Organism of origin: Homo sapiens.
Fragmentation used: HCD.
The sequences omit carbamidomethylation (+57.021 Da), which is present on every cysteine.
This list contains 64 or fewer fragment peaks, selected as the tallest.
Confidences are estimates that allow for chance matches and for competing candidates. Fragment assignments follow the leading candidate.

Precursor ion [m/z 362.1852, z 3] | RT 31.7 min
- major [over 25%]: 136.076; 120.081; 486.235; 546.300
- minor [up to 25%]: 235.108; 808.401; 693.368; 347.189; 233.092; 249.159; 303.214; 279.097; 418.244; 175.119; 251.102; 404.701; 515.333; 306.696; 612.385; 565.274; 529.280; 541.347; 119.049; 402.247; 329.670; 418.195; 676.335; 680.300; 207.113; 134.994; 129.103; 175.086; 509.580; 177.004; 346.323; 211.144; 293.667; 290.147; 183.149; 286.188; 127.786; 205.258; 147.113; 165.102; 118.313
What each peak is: 147.113 -> y1+, 303.214 -> y2+, 418.244 -> y3+, 546.300 -> y4+, 693.368 -> y5+, 347.189 -> y5++, 808.401 -> y6+, 404.701 -> y6++, 486.235 -> y7++, 129.103 -> y1-H2O+, 286.188 -> y2-NH3+, 676.335 -> y5-NH3+, 249.159 -> a2+, 251.102 -> YD-CO internal, 279.097 -> YD internal, 120.081 -> immonium F, 136.076 -> immonium Y
Putative peptide: LYDFQDRK, very high
Formula: C49H73N13O15
Precursor mass error: -1.0 ppm
Protein: Putative methyltransferase NSUN7 (NSUN7, Q8NE18)
Residues: 131-138
Neutral mass: 1083.534 Da
Residues the ladder does not order: none